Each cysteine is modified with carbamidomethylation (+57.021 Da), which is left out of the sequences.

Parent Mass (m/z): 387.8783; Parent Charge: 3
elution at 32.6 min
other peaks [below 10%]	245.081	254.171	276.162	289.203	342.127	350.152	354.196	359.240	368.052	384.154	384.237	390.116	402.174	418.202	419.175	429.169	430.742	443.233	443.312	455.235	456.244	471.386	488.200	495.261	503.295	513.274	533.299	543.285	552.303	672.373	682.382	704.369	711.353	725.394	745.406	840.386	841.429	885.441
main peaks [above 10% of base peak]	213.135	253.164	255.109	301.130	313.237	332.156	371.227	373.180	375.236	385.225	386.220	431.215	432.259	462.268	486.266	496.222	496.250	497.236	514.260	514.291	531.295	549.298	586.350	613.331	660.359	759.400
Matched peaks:
b2-NH3: 253.164
y2: 276.162
y3: 375.236
b3: 385.225
y4: 462.268
a4: 486.266
b4-H2O: 496.250
b4-NH3: 497.236
b4: 514.260
y5-H2O: 531.295
y5: 549.298
b5: 613.331
y7-H2O: 759.400
Candidates, best first:
1) LRDEVSSVTR (confident, 99%)
Mods: none
Chemical formula: C47H84N16O18
Error: -1.6 ppm
Matched intensity: 45%
Source protein: Putative enoyl reductase C646.07c (SPBC646.07c, O94511)
Location: 30-39
Taxon: Schizosaccharomyces pombe
Observed mass: 1160.613 Da
Order not fixed by the main ion series: L1-D3, T9-R10

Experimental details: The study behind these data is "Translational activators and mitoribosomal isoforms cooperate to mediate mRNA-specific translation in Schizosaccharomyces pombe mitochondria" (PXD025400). The sample comes from Schizosaccharomyces pombe 927. Sample details: material: mitochondria; extract: anti-cMyc immunoprecipitate. Proteins were digested with trypsin. Data acquired on timsTOF Pro.